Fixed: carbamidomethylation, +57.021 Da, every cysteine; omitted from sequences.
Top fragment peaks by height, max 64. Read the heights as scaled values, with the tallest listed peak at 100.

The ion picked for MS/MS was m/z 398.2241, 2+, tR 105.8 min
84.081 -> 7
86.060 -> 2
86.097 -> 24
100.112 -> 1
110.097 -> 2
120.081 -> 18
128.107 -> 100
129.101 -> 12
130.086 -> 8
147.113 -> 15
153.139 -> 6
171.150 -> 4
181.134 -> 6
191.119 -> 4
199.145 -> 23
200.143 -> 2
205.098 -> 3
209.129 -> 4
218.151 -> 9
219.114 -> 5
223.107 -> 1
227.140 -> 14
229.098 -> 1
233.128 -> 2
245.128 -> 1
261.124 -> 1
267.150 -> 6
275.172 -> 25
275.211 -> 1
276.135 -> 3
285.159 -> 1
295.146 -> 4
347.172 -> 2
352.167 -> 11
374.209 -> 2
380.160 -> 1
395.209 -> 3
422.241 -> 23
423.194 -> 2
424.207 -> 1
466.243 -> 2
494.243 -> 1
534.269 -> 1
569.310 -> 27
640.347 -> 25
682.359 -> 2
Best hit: [+42.0106]-LAFFGAK - good, 85%; else something else - speculative, 15%
Monoisotopic mass: 794.4327 Da
Precursor error: +1.2 ppm
Matched intensity: 89%
Bonds covered: 6 of 6
Source protein: Uncharacterized protein (101742613, A0A8R2AQY0)
Location: 119-125
Taxon: Bombyx mori
Observed mass: 794.434 Da
Order taken from the database: none
Ions assigned:
m/z 128.11: a1
m/z 569.31: y5
m/z 275.17: y3
m/z 640.35: y6
m/z 86.10: Imm-L/I
m/z 422.24: y4
m/z 199.15: a2
m/z 120.08: Imm-F
m/z 147.11: y1
m/z 227.14: b2
m/z 129.10: y1-H2O
m/z 352.17: int(FFG)
m/z 218.15: y2
m/z 130.09: y1-NH3
m/z 84.08: Imm-K-NH3
m/z 267.15: int(FF-CO)
m/z 219.11: int(AF)
m/z 295.15: int(FF)
m/z 209.13: b2-H2O
m/z 191.12: int(AF-CO)
m/z 276.14: int(FGA)
m/z 205.10: int(FG)
m/z 374.21: b3
m/z 285.16: y5++

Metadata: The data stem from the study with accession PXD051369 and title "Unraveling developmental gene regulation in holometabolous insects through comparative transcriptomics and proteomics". Species: Bombyx mori. Conditions of this sample: material: whole animal; time: pupa, day 3 post-pupation; stage: pupa. Digestion enzyme: trypsin. Recorded with HCD fragmentation (instrument: Orbitrap Exploris 480).